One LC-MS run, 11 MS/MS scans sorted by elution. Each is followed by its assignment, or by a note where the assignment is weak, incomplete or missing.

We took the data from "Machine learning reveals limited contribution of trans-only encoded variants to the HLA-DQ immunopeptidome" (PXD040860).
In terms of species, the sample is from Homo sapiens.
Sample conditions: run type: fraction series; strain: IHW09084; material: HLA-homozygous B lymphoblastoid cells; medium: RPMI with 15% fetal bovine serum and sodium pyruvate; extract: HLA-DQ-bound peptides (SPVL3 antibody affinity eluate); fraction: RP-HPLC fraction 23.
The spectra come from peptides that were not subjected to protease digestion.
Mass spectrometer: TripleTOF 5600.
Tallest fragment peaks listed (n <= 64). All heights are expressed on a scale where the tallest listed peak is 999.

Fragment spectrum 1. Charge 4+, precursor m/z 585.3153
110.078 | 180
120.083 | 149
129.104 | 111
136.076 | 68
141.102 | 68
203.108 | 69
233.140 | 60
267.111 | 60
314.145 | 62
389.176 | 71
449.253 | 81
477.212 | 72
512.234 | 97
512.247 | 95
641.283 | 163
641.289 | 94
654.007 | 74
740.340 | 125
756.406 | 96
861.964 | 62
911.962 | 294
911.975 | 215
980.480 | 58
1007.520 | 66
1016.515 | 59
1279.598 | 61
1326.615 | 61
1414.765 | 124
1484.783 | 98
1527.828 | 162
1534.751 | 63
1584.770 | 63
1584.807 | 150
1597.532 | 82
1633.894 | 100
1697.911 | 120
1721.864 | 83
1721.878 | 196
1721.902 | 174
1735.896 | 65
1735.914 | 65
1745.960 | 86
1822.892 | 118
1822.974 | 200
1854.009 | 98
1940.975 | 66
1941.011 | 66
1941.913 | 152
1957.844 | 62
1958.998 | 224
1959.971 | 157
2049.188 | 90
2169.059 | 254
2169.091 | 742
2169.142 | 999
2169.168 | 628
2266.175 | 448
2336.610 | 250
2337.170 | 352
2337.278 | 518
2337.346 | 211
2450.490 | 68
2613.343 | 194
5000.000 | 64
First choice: APPIHTHGLIREYIVEYSRS
How sure: highly likely, 90%
Assigned peaks:
imm Y	136.076
a2+	141.102
y4+	512.247
y5+	641.289
y16+++	654.007
y19+++	756.406
y15++	911.975
y8+	1016.515
y12+	1527.828
y14+	1721.902
y15+	1822.974
y16+	1959.971

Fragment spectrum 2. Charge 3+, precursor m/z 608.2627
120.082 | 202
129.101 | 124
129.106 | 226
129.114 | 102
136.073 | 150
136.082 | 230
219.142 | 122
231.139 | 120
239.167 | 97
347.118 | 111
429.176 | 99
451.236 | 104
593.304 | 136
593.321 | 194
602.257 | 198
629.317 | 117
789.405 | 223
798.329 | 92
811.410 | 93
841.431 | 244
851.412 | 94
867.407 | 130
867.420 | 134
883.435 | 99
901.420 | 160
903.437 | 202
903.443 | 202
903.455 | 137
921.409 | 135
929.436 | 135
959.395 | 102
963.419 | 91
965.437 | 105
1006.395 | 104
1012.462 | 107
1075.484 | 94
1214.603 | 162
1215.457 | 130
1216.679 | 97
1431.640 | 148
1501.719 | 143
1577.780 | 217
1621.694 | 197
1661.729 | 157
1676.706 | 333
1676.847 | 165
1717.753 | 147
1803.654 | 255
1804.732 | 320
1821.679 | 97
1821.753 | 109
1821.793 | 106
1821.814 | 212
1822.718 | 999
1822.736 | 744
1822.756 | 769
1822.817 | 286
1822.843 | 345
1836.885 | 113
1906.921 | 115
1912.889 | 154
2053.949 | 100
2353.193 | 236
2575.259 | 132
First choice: not identified

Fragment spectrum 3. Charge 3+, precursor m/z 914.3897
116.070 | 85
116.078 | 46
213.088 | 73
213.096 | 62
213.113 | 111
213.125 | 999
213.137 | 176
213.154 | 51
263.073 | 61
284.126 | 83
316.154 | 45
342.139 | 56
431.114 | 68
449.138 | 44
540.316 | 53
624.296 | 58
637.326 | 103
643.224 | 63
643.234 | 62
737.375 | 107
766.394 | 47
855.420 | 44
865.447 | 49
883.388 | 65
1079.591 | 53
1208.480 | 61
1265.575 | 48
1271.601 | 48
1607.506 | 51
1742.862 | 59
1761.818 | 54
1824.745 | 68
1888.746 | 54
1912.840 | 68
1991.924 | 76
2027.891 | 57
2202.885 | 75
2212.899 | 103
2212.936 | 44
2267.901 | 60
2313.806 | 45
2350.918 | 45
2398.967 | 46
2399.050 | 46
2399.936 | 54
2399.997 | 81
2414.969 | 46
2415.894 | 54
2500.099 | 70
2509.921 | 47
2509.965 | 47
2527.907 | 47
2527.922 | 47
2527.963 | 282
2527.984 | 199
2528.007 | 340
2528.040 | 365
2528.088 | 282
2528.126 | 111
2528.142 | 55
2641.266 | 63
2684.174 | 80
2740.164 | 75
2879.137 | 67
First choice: IPDPDAKKPEDWDEEM[Oxidation]DGEWEPP
How sure: highly likely, 90%
Assigned peaks:
y1+	116.070
y2+	213.125
PDA internal	284.126
PDAKK internal	540.316
PDPDAK internal	624.296
PEDWD internal	643.234
b7+	737.375
b15++	883.388
y20++	1208.480
b16+	1912.840
b17+	2027.891
y20-NH3+	2398.967
b20+	2399.997

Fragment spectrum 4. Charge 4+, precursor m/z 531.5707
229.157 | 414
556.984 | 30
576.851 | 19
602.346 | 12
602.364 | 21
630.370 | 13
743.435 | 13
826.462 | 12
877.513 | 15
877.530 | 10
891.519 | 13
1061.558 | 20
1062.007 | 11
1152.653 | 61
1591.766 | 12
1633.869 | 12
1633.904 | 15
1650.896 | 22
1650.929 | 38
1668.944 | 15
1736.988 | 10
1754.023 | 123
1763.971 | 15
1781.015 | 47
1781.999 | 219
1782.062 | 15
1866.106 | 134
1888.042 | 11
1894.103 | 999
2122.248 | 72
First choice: SPRRKLISVDSRSVSLLPL
How sure: about even, 60%
Assigned peaks:
y2+	229.157
b15+++	556.984
b10++	576.851
b15-NH3++	826.462
b16++	891.519
b15-H2O+	1650.929
b15+	1668.944
b16+	1782.062

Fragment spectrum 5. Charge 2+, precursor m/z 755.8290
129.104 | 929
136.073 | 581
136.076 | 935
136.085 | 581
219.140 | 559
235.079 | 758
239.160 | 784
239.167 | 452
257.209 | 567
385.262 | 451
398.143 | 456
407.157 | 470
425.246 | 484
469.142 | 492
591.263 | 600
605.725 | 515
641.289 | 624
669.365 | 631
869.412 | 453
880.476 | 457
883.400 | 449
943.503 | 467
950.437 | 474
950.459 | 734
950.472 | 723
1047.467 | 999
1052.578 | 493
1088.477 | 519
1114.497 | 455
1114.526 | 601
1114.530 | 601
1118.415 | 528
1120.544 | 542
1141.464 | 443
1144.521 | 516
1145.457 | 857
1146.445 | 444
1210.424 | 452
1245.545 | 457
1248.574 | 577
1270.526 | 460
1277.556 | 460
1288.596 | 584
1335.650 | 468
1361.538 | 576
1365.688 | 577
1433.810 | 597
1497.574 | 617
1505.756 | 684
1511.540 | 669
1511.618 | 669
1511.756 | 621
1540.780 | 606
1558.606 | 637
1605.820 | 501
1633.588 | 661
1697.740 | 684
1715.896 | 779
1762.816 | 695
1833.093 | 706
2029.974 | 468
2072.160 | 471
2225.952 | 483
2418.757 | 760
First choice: M[Oxidation]SYYFDRDDVAL
How sure: highly likely, 90%
Assigned peaks:
imm Y	136.076
b2+	235.079
b3+	398.143
y8+	950.459
b9-CH4SO+	1145.457
b11-H2O+	1361.538

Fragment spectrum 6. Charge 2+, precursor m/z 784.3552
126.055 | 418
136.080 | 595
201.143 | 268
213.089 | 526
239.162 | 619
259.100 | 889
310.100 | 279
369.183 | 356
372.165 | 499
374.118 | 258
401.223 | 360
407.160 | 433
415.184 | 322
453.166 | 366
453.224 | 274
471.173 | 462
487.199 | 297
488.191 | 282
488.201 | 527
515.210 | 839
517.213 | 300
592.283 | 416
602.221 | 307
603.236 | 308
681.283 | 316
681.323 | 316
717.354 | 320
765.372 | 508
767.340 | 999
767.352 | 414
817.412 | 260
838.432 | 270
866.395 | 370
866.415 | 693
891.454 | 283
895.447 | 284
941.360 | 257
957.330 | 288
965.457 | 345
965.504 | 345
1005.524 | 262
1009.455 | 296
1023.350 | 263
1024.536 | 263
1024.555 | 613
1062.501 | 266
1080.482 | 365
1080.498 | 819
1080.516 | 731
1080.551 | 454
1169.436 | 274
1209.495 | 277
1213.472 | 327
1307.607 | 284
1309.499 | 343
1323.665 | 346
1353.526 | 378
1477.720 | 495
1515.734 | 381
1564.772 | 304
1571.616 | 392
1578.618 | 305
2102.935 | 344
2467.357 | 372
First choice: FTFSHFVVDPDQE
How sure: highly likely, 90%
Assigned peaks:
y3-NH3+	374.118
y4-NH3+	471.173
y4+	488.201
y5+	603.236
b6+	767.352
a7+	838.432
b7+	866.415
b8+	965.504
b9-H2O+	1062.501
b9+	1080.516

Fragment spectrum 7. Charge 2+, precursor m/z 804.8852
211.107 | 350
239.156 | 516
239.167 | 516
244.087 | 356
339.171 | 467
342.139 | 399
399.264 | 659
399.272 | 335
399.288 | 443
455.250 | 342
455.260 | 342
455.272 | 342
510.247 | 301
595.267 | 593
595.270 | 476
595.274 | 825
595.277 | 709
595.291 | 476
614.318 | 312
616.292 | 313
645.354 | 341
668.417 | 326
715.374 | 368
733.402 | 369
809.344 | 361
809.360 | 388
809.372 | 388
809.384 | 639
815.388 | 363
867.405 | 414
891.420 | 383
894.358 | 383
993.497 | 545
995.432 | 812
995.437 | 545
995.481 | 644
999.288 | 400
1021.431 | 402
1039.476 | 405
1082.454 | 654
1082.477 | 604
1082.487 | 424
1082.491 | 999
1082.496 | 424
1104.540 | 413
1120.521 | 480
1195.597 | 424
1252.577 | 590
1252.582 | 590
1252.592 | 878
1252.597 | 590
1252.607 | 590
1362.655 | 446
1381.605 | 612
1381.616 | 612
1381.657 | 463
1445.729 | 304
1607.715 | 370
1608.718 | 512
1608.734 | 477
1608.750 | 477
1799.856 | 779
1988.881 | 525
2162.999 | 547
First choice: NLEGLSWVDYGERA
How sure: almost certain, 99%
Assigned peaks:
b2-NH3+	211.107
b3-H2O+	339.171
b5-NH3+	510.247
y5+	595.277
b6+	614.318
y7+	809.384
y8+	995.481
y9+	1082.491
y10+	1195.597
y11+	1252.597
y12+	1381.657

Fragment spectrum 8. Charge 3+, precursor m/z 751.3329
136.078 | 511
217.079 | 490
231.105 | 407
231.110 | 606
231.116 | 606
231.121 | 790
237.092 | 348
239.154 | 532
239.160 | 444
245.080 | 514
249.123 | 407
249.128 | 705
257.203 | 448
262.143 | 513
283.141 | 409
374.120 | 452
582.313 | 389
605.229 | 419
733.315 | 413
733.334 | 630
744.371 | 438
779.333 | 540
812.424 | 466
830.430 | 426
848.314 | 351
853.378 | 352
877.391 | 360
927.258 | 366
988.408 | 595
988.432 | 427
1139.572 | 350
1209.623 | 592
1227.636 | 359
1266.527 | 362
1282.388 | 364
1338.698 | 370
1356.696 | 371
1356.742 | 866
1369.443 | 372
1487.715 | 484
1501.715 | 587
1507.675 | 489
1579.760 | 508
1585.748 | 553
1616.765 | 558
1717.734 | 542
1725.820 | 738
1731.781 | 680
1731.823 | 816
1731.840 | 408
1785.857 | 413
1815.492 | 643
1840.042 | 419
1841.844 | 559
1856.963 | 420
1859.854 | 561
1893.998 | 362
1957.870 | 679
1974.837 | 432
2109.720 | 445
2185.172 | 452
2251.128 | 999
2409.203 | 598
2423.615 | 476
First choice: EFDEDEMFYVDLDKKETV
How sure: highly likely, 90%
Assigned peaks:
imm Y	136.078
a2+	249.123
y12++	744.371
y16++	988.432
y10+	1209.623
y11-H2O+	1338.698
y11+	1356.696
y12+	1487.715
y13+	1616.765
y14+	1731.823
y16-H2O+	1957.870

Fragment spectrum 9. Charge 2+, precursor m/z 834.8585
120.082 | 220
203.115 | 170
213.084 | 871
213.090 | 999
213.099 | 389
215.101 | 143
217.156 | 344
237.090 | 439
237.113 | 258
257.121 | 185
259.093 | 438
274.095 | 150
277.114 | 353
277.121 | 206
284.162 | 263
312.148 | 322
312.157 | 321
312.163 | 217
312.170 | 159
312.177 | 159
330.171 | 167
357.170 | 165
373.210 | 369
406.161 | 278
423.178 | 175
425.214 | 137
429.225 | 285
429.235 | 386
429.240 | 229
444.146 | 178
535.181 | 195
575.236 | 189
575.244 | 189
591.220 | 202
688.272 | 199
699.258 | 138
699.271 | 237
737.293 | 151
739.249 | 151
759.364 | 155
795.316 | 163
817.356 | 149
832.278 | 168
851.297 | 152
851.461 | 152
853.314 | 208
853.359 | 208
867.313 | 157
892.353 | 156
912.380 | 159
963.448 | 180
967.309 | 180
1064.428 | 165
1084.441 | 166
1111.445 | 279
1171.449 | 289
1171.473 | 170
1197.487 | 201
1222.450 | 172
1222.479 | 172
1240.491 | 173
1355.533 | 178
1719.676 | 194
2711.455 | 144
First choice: MIENSMFEEEPDVV
How sure: highly likely, 90%
Assigned peaks:
imm F	120.082
y2+	217.156
y4+	429.235
b5+	575.244
b6-H2O+	688.272
b7+	853.359
y8+	963.448
b9+	1111.445
b10-H2O+	1222.479
b10+	1240.491

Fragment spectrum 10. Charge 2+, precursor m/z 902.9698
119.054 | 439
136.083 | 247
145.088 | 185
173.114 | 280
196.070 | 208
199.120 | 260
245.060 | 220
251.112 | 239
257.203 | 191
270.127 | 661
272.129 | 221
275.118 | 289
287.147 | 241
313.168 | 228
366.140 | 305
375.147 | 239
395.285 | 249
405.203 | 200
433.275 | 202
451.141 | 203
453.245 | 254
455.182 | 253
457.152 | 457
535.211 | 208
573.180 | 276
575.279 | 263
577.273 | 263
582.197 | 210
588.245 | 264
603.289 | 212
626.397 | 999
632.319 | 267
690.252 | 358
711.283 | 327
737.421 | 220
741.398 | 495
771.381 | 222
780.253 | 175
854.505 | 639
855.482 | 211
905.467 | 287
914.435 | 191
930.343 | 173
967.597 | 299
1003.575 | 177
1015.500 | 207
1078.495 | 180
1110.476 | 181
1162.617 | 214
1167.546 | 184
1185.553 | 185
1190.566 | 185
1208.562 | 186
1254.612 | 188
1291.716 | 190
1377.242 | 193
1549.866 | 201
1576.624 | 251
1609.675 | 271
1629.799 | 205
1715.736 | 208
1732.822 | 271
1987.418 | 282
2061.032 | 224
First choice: no confident match

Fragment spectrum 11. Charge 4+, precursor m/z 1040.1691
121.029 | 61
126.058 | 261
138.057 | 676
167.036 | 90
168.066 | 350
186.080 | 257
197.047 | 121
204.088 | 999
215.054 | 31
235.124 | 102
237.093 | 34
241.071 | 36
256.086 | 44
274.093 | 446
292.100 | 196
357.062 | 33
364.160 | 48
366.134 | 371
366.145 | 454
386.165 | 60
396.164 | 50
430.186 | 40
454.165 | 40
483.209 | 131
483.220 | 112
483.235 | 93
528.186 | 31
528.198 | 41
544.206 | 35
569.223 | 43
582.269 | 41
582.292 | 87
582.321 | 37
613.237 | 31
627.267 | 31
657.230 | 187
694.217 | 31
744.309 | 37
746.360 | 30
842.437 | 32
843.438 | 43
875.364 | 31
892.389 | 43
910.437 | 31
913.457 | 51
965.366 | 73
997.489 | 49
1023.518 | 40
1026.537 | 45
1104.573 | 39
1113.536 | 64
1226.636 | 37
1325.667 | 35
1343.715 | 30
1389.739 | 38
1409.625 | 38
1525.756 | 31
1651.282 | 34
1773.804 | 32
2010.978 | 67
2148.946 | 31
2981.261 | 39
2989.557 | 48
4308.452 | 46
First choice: none found